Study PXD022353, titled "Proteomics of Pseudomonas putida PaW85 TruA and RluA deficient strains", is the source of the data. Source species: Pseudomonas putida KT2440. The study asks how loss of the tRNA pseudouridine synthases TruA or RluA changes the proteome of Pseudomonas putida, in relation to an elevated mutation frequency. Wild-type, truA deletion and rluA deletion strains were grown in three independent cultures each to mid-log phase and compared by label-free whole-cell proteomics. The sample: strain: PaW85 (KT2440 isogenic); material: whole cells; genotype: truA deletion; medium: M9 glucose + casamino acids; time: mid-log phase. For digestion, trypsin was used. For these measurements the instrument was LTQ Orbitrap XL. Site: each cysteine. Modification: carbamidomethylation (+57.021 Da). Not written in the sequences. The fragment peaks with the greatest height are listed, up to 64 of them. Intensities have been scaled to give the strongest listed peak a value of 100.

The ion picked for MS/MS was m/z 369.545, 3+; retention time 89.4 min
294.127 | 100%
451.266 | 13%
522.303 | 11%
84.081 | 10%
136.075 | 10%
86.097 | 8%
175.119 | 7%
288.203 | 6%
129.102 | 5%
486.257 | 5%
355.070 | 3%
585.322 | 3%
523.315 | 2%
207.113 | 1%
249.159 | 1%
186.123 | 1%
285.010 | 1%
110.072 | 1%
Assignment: KLDEVAYIR
Estimated confidence: 99%
Calculated monoisotopic mass: 1105.6132 Da; Share of listed intensity explained: 39%; Bonds covered: 5 of 8; Order not fixed by the main ion series: K1-E4
What each peak is: immonium K-NH3 84.081; immonium L/I 86.097; immonium Y 136.075; y1 175.119; y2 288.203; y3 451.266; b4 486.257; y4 522.303; b5 585.322